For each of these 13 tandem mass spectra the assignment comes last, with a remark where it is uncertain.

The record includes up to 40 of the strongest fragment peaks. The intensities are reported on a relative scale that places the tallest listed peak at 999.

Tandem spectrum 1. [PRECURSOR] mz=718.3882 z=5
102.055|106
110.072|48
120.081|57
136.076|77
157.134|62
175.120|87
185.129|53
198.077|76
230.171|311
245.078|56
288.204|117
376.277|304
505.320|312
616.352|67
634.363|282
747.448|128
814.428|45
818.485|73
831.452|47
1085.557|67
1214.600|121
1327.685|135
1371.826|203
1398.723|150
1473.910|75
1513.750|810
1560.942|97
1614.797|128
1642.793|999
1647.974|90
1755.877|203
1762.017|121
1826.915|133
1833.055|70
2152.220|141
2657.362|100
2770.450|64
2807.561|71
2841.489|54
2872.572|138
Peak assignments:
y1: 376.277
y2: 505.320
y3: 634.363
y4: 747.448
y5: 818.485
y10: 1473.910
y11: 1560.942
y12: 1647.974
y13: 1762.017
y14: 1833.055
b5: 814.428
b7: 1085.557
b8: 1214.600
b9: 1327.685
b10: 1398.723
b11: 1513.750
b12: 1642.793
b13: 1755.877
b14: 1826.915
b21: 2657.362
b22: 2770.450
b23: 2841.489
y3-H2O: 616.352
a12: 1614.797
internal-LA-CO: 157.134
internal-LA: 185.129
internal-DE: 245.078
imm E: 102.055
intact tag: 230.171
Best hit: (tmt)-QAQQERDELADEIANSSGK(tmt)GALALEEK(tmt) (prob. 0.99)

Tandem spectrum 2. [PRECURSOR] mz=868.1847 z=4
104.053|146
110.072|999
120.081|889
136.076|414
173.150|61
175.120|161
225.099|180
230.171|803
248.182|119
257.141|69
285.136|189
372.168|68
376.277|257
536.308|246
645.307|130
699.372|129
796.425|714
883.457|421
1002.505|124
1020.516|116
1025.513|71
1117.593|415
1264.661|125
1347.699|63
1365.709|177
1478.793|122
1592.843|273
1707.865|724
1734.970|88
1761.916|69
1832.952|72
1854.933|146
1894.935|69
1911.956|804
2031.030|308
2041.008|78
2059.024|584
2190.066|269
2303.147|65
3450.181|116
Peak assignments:
y1: 376.277
y2: 536.308
y3: 699.372
y4: 796.425
y5: 883.457
y6: 1020.516
b4: 645.307
b6: 1117.593
b7: 1264.661
b8: 1365.709
b9: 1478.793
b10: 1592.843
b11: 1707.865
b12: 1854.933
b13: 1911.956
b14: 2059.024
b15: 2190.066
b16: 2303.147
y6-H2O: 1002.505
b8-H2O: 1347.699
b13-NH3: 1894.935
b14-H2O: 2041.008
a14: 2031.030
internal-HS: 225.099
internal-FH-CO: 257.141
internal-FH: 285.136
internal-FHS: 372.168
imm M: 104.053
imm H: 110.072
imm F: 120.081
imm Y: 136.076
intact tag: 230.171
Best hit: (tmt)-EGNDK(tmt)DFTLNDFGFMIFHSPYC(cam)K(tmt) (prob. 0.99)

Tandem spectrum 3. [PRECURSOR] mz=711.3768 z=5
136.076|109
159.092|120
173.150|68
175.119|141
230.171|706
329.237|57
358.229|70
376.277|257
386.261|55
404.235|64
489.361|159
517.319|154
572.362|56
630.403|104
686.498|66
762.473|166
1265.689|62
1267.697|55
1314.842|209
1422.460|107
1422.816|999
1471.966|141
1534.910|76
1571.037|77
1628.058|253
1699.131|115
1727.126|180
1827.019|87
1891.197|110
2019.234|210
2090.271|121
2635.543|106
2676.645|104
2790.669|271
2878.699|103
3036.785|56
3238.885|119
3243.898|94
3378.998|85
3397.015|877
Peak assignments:
y1: 175.119
b2: 404.235
b3: 517.319
b4: 630.403
b8: 1314.842
imm W: 159.092
intact tag: 230.171
Best hit: (tmt)-SSILLDVK(tmt)PWDDETDM(ox)AK(tmt)LEEC(cam)VR (prob. 0.60)

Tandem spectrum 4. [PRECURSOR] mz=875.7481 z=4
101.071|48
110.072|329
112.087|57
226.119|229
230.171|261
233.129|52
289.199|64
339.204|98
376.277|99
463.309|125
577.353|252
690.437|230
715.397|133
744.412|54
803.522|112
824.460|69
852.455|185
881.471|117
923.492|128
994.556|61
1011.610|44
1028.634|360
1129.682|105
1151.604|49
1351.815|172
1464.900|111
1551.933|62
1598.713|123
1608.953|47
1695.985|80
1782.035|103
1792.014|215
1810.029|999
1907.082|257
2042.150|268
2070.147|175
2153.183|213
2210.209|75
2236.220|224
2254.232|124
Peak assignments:
y1: 376.277
y2: 463.309
y3: 577.353
y4: 690.437
y5: 803.522
y7: 1028.634
y8: 1129.682
b5: 744.412
b6: 881.471
b7: 994.556
b8: 1351.815
b9: 1464.900
b10: 1551.933
b11: 1608.953
b12: 1695.985
b13: 1810.029
b14: 1907.082
b15: 2070.147
y7-NH3: 1011.610
b13-H2O: 1792.014
b16-H2O: 2153.183
b17-H2O: 2254.232
a13: 1782.035
a15: 2042.150
internal-PQ: 226.119
internal-PQI: 339.204
imm Q: 101.071
imm H: 110.072
intact tag: 230.171
Best hit: (tmt)-IAESNHIK(tmt)LSGSNPYTTVTPQIINSK(tmt) (prob. 0.99)

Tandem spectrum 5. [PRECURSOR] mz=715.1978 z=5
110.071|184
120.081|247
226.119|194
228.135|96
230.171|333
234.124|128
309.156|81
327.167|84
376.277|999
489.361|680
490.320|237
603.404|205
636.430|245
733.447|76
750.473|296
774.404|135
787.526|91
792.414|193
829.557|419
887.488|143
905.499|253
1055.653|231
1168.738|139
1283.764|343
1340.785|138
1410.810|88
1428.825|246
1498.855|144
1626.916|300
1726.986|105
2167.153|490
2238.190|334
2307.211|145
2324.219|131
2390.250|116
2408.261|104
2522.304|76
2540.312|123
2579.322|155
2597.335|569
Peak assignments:
y1: 376.277
y2: 489.361
y3: 636.430
y4: 750.473
b3: 829.557
b5: 1055.653
b6: 1168.738
b7: 1283.764
b8: 1340.785
b10: 1498.855
b11: 1626.916
b18: 2324.219
y4-NH3: 733.447
b13-NH3++: 905.499
b18-NH3: 2307.211
b19-NH3: 2408.261
b20-NH3: 2522.304
b21-NH3: 2579.322
internal-QV: 228.135
imm H: 110.071
imm F: 120.081
intact tag: 230.171
Best hit: (tmt)-K(tmt)IEPELDGSAQVTSHDASTNGLINFIK(tmt) (prob. 0.90)

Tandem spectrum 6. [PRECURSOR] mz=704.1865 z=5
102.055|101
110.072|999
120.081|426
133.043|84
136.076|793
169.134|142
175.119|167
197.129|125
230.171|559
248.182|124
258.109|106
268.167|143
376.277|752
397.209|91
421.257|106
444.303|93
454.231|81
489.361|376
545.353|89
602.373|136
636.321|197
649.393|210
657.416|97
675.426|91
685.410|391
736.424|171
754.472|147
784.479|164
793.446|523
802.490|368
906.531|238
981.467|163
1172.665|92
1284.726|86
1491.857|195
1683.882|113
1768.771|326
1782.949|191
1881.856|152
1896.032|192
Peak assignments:
y1: 376.277
y2: 489.361
y3: 649.393
y4: 736.424
y5: 793.446
y6: 906.531
b2: 444.303
b3: 545.353
b4: 602.373
b6: 802.490
b15: 1683.882
b16: 1782.949
b17: 1896.032
b5-H2O: 685.410
b6-H2O: 784.479
internal-PV-CO: 169.134
internal-PV: 197.129
internal-AEG: 258.109
internal-PVA: 268.167
internal-PVAE: 397.209
internal-PVAEG: 454.231
imm E: 102.055
imm H: 110.072
imm C(cam): 133.043
imm Y: 136.076
intact tag: 230.171
Best hit: (tmt)-TLTGTVIDSGDGVTHVIPVAEGYVIGSC(cam)IK(tmt) (prob. 0.90)

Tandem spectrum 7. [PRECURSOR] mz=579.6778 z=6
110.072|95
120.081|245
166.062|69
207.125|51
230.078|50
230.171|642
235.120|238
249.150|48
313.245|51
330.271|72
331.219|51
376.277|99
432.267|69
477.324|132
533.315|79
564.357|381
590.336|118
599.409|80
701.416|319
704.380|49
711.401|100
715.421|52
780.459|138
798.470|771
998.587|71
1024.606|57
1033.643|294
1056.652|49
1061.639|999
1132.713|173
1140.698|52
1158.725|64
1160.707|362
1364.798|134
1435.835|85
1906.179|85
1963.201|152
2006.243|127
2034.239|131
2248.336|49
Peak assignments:
y1: 376.277
y2: 477.324
y3: 564.357
y4: 701.416
y5: 798.470
y7: 998.587
b1: 331.219
b2: 432.267
b3: 533.315
b4: 590.336
b5: 704.380
b6: 1061.639
b7: 1160.707
b9: 1364.798
b10: 1435.835
b12: 1906.179
b13: 1963.201
b14: 2034.239
b16: 2248.336
y5-H2O: 780.459
y12-H2O++: 711.401
a6: 1033.643
a7: 1132.713
a14: 2006.243
internal-PH-CO: 207.125
internal-DGG: 230.078
internal-PH: 235.120
internal-GALK(tmt): 599.409
imm H: 110.072
imm F: 120.081
intact tag: 230.171
Best hit: (tmt)-TTTGNK(tmt)VFGALK(tmt)GAVDGGLSIPHSTK(tmt) (prob. 0.99)

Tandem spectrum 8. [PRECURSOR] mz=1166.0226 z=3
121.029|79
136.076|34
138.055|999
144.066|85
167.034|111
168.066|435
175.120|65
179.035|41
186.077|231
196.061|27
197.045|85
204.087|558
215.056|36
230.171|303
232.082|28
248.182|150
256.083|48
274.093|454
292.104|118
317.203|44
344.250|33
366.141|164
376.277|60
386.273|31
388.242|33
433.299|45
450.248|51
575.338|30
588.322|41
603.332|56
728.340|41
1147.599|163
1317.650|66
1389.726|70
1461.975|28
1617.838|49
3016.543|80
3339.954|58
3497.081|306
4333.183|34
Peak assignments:
y1: 376.277
y2: 433.299
b1: 317.203
b5: 603.332
a5: 575.338
intact tag: 230.171
Best hit: (tmt)-STGGAPTFNVTVTK(tmt)TDK(tmt)TLVLLMGK(tmt) (prob. 0.60)

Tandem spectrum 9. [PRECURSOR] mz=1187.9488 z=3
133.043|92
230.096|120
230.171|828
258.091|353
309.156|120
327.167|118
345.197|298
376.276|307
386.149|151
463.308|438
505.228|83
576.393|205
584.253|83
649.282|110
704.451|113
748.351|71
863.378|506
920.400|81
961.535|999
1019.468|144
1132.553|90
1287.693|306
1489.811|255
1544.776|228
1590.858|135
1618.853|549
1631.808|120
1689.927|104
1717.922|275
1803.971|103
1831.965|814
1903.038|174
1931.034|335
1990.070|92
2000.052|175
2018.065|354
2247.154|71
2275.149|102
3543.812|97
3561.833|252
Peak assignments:
y1: 376.276
y2: 463.308
y3: 576.393
y4: 704.451
y6: 961.535
y9: 1287.693
y11: 1544.776
y12: 1631.808
b1: 345.197
b2: 505.228
b4: 649.282
b5: 748.351
b6: 863.378
b7: 920.400
b8: 1019.468
b9: 1132.553
b10: 1489.811
b11: 1618.853
b12: 1717.922
b13: 1831.965
b14: 1931.034
b15: 2018.065
b17: 2275.149
b15-H2O: 2000.052
a11: 1590.858
a12: 1689.927
a13: 1803.971
a14: 1903.038
a15: 1990.070
a17: 2247.154
precursor: 3561.833
internal-PC(cam)-CO: 230.096
internal-PC(cam): 258.091
internal-PTQ-H2O: 309.156
internal-PTQ: 327.167
internal-QPC(cam): 386.149
internal-PC(cam)PTQ: 584.253
imm C(cam): 133.043
intact tag: 230.171
Best hit: (tmt)-DC(cam)GSVDGVIK(tmt)EVNVSPC(cam)PTQPC(cam)QLSK(tmt) (prob. 0.99)

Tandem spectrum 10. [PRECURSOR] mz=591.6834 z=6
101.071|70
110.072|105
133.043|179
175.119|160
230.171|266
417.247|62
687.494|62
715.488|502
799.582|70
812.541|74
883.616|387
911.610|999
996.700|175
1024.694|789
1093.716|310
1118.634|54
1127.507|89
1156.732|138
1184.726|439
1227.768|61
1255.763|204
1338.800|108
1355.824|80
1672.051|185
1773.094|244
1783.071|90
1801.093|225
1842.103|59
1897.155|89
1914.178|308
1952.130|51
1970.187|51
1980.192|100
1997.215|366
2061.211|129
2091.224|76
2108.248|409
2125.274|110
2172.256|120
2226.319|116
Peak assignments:
y1: 175.119
y10: 1672.051
y11: 1801.093
y12: 1914.178
y13: 2061.211
b3: 715.488
b4: 812.541
b5: 911.610
b6: 1024.694
b7: 1184.726
b8: 1255.763
y11-H2O: 1783.071
y12-NH3: 1897.155
y13-CH4SO: 1997.215
y14-CH4SO: 2125.274
y14-NH3: 2172.256
y15-CH4SO: 2226.319
b9-H2O: 1338.800
a3: 687.494
a5: 883.616
a6: 996.700
a7: 1156.732
a8: 1227.768
imm Q: 101.071
imm C(cam): 133.043
intact tag: 230.171
Best hit: (tmt)-AGK(tmt)PVIC(cam)ATQM(ox)LESMIK(tmt)K(tmt)PRPTR (prob. 0.98)

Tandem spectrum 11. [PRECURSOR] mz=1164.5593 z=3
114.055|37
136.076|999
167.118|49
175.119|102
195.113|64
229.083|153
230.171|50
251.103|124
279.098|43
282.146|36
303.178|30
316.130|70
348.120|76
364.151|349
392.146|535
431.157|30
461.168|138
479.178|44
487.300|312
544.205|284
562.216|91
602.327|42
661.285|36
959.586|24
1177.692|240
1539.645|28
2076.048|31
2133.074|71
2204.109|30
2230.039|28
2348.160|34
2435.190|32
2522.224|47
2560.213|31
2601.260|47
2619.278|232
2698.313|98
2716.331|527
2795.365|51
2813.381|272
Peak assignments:
y1: 175.119
y2: 303.178
y4: 487.300
y5: 602.327
y6: 959.586
y8: 1177.692
y21: 2076.048
y22: 2133.074
y23: 2204.109
y25: 2348.160
y26: 2435.190
y27: 2522.224
y28: 2619.278
y29: 2716.331
y30: 2813.381
b1: 114.055
b2: 229.083
b3: 392.146
b4: 479.178
y28-H2O: 2601.260
y29-H2O: 2698.313
y30-H2O: 2795.365
b4-H2O: 461.168
b5-H2O: 562.216
b6-H2O: 661.285
a3: 364.151
internal-PP-CO: 167.118
internal-PP: 195.113
internal-YS: 251.103
internal-DY: 279.098
internal-PPS: 282.146
imm Y: 136.076
intact tag: 230.171
Best hit: (ac)-ADYSTVPPPSSGSAGGGGGGGGGGGVNDAFK(tmt)DALQR (prob. 0.99)

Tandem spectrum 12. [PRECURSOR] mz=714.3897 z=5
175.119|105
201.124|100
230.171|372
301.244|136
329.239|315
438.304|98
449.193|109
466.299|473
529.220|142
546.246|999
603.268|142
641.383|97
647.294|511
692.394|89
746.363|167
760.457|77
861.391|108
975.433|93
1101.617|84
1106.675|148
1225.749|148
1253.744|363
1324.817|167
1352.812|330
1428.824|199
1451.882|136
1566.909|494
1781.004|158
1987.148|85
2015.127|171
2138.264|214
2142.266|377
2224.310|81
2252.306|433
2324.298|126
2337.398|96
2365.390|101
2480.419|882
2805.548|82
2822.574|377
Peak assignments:
y1: 175.119
y3: 449.193
y4: 546.246
y5: 647.294
y6: 746.363
y7: 861.391
y8: 975.433
b1: 329.239
b2: 466.299
b4: 692.394
b6: 1106.675
b7: 1253.744
b8: 1352.812
b9: 1451.882
b10: 1566.909
b12: 1781.004
b13: 2138.264
b14: 2252.306
b15: 2365.390
b16: 2480.419
b19: 2822.574
y4-NH3: 529.220
b19-NH3: 2805.548
a1: 301.244
a2: 438.304
a7: 1225.749
a8: 1324.817
a14: 2224.310
a15: 2337.398
internal-VT: 201.124
internal-PEGK(tmt): 641.383
intact tag: 230.171
Best hit: (tmt)-VHPEGK(tmt)FVVDVDK(tmt)NIDINDVTPNC(cam)R (prob. 0.99)

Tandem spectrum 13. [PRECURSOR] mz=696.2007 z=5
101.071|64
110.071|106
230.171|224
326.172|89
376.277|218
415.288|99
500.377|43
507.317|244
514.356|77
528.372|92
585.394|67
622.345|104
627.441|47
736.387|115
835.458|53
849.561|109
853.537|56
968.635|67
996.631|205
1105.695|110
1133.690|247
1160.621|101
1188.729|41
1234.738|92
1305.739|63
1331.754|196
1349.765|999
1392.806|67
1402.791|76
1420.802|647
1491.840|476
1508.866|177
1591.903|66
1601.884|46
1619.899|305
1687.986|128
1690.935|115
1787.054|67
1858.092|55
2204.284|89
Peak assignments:
y1: 376.277
y2: 507.317
y3: 622.345
y4: 736.387
y5: 835.458
y8: 1160.621
y11: 1687.986
y12: 1787.054
y13: 1858.092
b3: 849.561
b4: 996.631
b5: 1133.690
b6: 1234.738
b7: 1349.765
b8: 1420.802
b9: 1491.840
b10: 1619.899
b11: 1690.935
b14: 2204.284
b7-H2O: 1331.754
b8-H2O: 1402.791
b10-H2O: 1601.884
a4: 968.635
a5: 1105.695
a8: 1392.806
a10: 1591.903
internal-PLD: 326.172
internal-GK(tmt): 415.288
internal-VGK(tmt): 514.356
internal-GK(tmt)I: 528.372
internal-AVGK(tmt): 585.394
internal-VGK(tmt)I: 627.441
imm Q: 101.071
imm H: 110.071
intact tag: 230.171
Best hit: (tmt)-K(tmt)VYFHTDAAQAVGK(tmt)IPLDVNDMK(tmt) (prob. 0.99)

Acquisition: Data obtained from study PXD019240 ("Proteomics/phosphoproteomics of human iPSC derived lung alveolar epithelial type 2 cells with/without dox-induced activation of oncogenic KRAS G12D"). Sampled organism(s): Homo sapiens. The enzyme used for digestion was trypsin. Source instrument: Q Exactive HF-X. Multiply charged fragments may be listed at their singly charged m/z, since the data were charge-deconvoluted.